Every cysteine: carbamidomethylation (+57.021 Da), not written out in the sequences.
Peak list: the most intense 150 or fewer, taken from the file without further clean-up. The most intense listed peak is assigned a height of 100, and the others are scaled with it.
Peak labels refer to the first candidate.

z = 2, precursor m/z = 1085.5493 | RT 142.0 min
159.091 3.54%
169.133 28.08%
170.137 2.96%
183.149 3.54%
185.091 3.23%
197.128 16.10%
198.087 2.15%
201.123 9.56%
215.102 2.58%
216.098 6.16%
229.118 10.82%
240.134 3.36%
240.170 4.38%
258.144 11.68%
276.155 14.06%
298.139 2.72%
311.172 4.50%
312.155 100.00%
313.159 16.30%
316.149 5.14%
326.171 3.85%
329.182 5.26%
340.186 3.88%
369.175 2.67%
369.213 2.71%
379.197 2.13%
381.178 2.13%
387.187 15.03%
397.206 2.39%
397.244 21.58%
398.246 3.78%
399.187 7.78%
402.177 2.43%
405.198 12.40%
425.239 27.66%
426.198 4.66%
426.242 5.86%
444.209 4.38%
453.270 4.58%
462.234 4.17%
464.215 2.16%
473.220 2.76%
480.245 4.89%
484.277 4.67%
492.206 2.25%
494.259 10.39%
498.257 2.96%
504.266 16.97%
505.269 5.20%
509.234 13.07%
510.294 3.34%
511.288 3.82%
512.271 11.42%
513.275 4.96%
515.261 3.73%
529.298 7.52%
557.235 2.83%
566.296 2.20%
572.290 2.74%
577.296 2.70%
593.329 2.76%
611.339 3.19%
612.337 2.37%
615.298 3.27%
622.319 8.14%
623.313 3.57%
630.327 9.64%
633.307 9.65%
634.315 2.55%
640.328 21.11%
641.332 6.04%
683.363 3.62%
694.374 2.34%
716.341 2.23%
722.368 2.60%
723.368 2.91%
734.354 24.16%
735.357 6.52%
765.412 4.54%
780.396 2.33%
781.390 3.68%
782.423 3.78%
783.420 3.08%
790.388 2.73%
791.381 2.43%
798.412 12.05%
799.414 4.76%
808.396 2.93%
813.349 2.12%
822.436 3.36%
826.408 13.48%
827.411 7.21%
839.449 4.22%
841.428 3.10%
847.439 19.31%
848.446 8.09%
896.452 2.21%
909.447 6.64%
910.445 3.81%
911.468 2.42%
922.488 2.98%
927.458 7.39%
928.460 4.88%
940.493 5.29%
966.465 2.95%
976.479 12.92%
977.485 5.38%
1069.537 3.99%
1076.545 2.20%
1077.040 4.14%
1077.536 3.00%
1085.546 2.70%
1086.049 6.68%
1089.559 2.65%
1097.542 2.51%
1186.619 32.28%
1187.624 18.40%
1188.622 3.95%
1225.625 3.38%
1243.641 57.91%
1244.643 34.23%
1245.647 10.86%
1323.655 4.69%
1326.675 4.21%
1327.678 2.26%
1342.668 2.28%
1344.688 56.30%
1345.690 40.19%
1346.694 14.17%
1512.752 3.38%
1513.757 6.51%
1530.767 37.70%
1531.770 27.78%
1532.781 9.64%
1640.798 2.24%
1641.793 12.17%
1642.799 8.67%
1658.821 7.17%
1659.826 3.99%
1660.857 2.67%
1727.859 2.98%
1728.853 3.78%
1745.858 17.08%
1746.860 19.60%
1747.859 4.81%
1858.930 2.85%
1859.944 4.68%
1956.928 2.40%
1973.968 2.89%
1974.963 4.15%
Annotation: 159.091: imm(W); 169.133: a2; 170.137: a2 isotope; 197.128: b2; 198.087: SQ-H2O internal; 201.123: LS internal; 215.102: VD internal; 216.098: SQ internal; 229.118: DL internal; 258.144: y2-H2O; 276.155: y2; 298.139: DLS-H2O internal; 311.172: LSQ-H2O internal; 312.155: b3; 313.159: b3 isotope; 316.149: DLS internal; 329.182: LSQ internal; 340.186: PLE internal; 369.213: TGPL internal; 387.187: y3-H2O; 397.206: GPLE internal; 397.244: a4; 398.246: a4 isotope; 402.177: SQW internal; 405.198: y3; 425.239: b4; 426.242: b4 isotope; 444.209: DLSQ internal; 453.270: PLEL internal; 473.220: ELTE internal; 484.277: a5; 494.259: b5-H2O; 504.266: y4; 505.269: y4 isotope; 512.271: b5; 513.275: b5 isotope; 515.261: LSQW internal; 612.337: a6; 615.298: y5-H2O; 622.319: y11^2+; 633.307: y5; 634.315: y5 isotope; 640.328: b6; 641.332: b6 isotope; 683.363: PLELTE internal; 716.341: y6-H2O; 734.354: y6; 735.357: y6 isotope; 798.412: a7; 799.414: a7 isotope; 808.396: b7-H2O; 826.408: b7; 827.411: b7 isotope; 847.439: y7; 848.446: y7 isotope; 909.447: b8-H2O; 910.445: b8-H2O isotope; 927.458: b8; 928.460: b8 isotope; 966.465: b9-H2O; 976.479: y8; 977.485: y8 isotope; 1076.545: prec-H2O^2+; 1077.040: prec-NH3^2+; 1077.536: prec-NH3^2+ isotope; 1085.546: prec^2+; 1086.049: prec^2+ isotope; 1089.559: y9; 1186.619: y10; 1187.624: y10 isotope; 1188.622: y10 2nd isotope; 1225.625: y11-H2O; 1243.641: y11; 1244.643: y11 isotope; 1245.647: y11 2nd isotope; 1323.655: b12; 1326.675: y12-H2O; 1327.678: y12-H2O isotope; 1344.688: y12; 1345.690: y12 isotope; 1346.694: y12 2nd isotope; 1512.752: y13-H2O; 1530.767: y13; 1531.770: y13 isotope; 1532.781: y13 2nd isotope; 1641.793: y14-NH3; 1642.799: y14-NH3 isotope; 1658.821: y14; 1659.826: y14 isotope; 1727.859: y15-H2O; 1728.853: y15-H2O isotope; 1745.858: y15; 1746.860: y15 isotope; 1747.859: y15 2nd isotope; 1858.930: y16; 1859.944: y16 isotope; 1956.928: y17-NH3; 1973.968: y17; 1974.963: y17 isotope
Best match: PVDLSQWTGPLELTEVEEK (99%)
Modified residues: none
Calculated monoisotopic mass: 2169.0841 Da
Error: -0.0 ppm
Explained intensity: 85%
Cleavages seen: 16 of 18
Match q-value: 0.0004
Organism: Sparus aurata
Measured neutral mass: 2169.084 Da

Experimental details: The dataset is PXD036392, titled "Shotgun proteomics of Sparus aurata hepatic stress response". Material from Sparus aurata was analysed. The protease used was trypsin. Instrument of acquisition: Q Exactive.